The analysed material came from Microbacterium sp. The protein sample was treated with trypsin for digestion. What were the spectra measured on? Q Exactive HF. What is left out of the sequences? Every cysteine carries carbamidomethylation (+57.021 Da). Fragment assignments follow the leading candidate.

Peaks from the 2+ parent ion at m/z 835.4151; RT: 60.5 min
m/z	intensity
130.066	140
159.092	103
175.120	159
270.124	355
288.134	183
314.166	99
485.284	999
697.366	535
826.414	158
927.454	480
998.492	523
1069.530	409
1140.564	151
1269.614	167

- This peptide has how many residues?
  A total of 16 residues.

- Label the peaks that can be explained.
  175.120: y1; 485.284: y5; 697.366: y7; 826.414: y8; 927.454: y9; 998.492: y10; 1069.530: y11; 1140.564: y12; 1269.614: y13; 288.134: b2; 270.124: b2-H2O; 159.092: immonium W

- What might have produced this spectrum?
  1. WTIEAAATEPDPAAAR (99%)

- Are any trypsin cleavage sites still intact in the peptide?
  None present.